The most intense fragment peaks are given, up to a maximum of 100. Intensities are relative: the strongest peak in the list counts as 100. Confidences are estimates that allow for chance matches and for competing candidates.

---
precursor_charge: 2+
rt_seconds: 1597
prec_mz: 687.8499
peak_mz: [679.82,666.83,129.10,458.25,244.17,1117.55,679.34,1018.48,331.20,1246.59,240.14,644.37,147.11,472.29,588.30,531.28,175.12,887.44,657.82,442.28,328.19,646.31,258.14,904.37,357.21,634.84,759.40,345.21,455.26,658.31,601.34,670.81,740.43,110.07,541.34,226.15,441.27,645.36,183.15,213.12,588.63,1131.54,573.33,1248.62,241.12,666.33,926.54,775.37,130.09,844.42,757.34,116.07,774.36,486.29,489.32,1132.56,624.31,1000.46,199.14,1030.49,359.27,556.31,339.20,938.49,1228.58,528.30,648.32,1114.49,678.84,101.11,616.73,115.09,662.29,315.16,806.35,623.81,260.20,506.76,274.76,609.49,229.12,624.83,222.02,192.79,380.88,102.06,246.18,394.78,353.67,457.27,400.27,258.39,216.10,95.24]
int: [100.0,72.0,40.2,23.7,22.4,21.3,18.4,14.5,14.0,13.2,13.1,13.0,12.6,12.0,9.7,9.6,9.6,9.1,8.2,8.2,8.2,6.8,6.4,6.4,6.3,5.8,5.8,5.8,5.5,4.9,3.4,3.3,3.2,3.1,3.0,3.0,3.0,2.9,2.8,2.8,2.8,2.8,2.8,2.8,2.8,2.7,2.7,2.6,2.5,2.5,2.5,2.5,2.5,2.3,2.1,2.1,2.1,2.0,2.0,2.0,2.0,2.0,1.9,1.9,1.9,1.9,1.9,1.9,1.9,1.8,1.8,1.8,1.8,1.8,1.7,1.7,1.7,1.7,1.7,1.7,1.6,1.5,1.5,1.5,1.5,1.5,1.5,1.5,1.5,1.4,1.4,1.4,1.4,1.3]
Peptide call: KEVMLQN[+0.9840]GETPK
Est. probability: 99%
Modified residues: deamidation on N7; Formula: C58H99N15O21S; Intensity explained: 38%; Cleavages seen: 10 of 11; Protein: Chromodomain-helicase-DNA-binding protein 4 (CHD4, Q14839); Organism: Homo sapiens; Observed mass: 1373.685 Da; Order not shown by the fragments: G8-E9
Identified fragments: a1 at 101.11; imm(E) at 102.06; y1-18 at 129.10; y1-17 at 130.09; y1 at 147.11; y2-18 at 226.15; b2-18 at 240.14; b2-17 at 241.12; y2 at 244.17; b2 at 258.14; y3-17 at 328.19; b3-18 at 339.20; y3 at 345.21; b3 at 357.21; y5 at 531.28; b5 at 601.34; y11^2 at 623.81; y11^2+i at 624.31; y6 at 646.31; precursor-18^2 at 678.84; precursor-17^2 at 679.34; y7-17 at 757.34; y7 at 774.36; b7 at 844.42; y8 at 887.44; y9-18 at 1000.46; y9 at 1018.48; b9 at 1030.49; y10 at 1117.55; b10 at 1131.54; b11 at 1228.58; y11 at 1246.59

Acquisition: Sampled organism(s): Homo sapiens. For digestion, trypsin was used. How were the ions fragmented? By HCD.